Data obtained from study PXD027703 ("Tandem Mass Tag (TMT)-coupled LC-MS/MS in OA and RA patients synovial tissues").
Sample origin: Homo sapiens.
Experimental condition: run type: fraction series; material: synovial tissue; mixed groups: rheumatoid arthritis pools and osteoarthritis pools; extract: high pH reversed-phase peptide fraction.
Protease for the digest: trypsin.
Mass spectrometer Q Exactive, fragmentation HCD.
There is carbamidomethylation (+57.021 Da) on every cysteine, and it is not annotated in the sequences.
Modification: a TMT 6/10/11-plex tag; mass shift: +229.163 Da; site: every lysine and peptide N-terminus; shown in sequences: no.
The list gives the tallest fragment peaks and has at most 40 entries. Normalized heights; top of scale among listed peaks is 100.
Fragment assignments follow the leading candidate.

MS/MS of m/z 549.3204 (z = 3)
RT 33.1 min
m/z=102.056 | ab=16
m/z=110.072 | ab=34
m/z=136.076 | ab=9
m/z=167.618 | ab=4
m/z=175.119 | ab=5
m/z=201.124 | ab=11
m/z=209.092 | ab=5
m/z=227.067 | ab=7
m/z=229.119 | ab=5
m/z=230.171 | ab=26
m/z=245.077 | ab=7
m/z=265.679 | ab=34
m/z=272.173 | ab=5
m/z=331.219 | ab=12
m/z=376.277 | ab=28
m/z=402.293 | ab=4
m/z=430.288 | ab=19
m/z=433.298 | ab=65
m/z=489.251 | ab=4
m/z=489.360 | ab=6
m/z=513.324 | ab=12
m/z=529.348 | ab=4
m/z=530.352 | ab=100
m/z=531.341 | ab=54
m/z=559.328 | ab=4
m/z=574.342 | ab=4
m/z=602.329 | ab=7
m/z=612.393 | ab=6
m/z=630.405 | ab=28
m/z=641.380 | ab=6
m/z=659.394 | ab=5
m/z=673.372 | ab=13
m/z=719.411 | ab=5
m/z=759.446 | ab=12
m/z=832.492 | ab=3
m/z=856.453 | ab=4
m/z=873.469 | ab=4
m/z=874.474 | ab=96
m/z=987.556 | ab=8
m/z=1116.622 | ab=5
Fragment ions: 376.28 y1 | 433.30 y2 | 530.35 y3 | 265.68 y3 2+ | 659.39 y4 | 331.22 b1 | 430.29 b2 | 531.34 b3 | 630.41 b4 | 759.45 b5 | 874.47 b6 | 987.56 b7 | 641.38 y4-H2O | 513.32 b3-H2O | 612.39 b4-H2O | 402.29 a2 | 201.12 int(VT) | 227.07 int(ED-H2O) | 229.12 int(VE) | 245.08 int(ED) | 102.06 imm. E | 230.17 cleaved tag
Best candidate: TVTVEDLEPGK - very strong, 99%
Modifications: only the fixed ones
Calculated monoisotopic mass: 1644.9340 Da
Precursor error: +3.3 ppm
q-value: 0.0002
Measured neutral mass: 1644.939 Da
Residues whose order the peaks leave open: none